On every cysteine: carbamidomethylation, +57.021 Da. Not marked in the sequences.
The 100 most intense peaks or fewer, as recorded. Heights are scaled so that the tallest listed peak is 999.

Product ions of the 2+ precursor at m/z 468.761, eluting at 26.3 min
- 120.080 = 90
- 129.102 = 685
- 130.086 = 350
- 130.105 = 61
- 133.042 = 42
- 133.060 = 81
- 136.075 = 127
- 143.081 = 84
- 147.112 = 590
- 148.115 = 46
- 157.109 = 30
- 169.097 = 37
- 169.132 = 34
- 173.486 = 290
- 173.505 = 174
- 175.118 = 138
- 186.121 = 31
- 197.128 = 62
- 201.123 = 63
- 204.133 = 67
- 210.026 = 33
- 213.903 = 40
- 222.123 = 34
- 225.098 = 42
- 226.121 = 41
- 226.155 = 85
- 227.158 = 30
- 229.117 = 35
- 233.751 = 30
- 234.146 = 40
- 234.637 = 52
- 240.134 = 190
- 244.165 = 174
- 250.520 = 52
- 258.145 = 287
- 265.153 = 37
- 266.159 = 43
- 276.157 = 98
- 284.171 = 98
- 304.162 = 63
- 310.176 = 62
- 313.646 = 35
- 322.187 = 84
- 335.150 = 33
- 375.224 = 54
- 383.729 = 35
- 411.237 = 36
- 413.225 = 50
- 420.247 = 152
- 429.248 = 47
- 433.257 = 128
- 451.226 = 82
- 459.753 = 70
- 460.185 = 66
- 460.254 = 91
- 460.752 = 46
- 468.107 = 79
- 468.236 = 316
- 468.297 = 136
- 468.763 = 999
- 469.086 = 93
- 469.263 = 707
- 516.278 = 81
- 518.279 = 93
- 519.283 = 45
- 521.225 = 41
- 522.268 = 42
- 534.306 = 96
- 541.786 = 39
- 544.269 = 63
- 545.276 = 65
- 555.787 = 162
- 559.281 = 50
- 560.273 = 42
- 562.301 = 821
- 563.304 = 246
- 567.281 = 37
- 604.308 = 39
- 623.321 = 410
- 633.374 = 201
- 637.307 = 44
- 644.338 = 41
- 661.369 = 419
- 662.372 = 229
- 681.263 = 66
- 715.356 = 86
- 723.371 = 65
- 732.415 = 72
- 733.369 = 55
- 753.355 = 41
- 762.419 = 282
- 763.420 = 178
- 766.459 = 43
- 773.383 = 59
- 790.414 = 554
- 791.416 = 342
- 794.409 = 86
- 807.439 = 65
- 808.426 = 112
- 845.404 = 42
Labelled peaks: {"147.11": "y1+", "276.16": "y2+", "375.22": "y3+", "433.26": "b3+", "562.30": "b4+", "661.37": "b5+", "790.41": "b6+", "129.10": "y1-H2O+", "130.09": "y1-NH3+", "258.15": "y2-H2O+", "545.28": "b4-NH3+", "644.34": "b5-NH3+", "322.19": "b5-H2O++", "773.38": "b6-NH3+", "534.31": "a4+", "633.37": "a5+", "762.42": "a6+", "459.75": "parent-H2O++", "460.25": "parent-NH3++", "468.76": "parent++", "521.23": "int(YEVE)", "136.08": "immonium Y", "130.11": "y1-H2O+ M+1", "148.12": "y1+ M+1", "460.75": "parent-NH3++ M+1", "469.26": "parent++ M+1", "563.30": "b4+ M+1", "662.37": "b5+ M+1", "763.42": "a6+ M+1", "791.42": "b6+ M+1"}
Peptide call: RIYEVEK
Conf.: 90%
Modified residues: none
Molecular formula: C42H69N11O13
Bonds covered: 4 of 6
Organism: Mus musculus
Order not shown by the fragments: R1-Y3

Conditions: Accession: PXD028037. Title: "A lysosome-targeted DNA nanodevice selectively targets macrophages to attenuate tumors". The sample was sourced from Mus musculus. Proteolysis: trypsin. Precursors were fragmented using HCD; instrument: Orbitrap Fusion Lumos.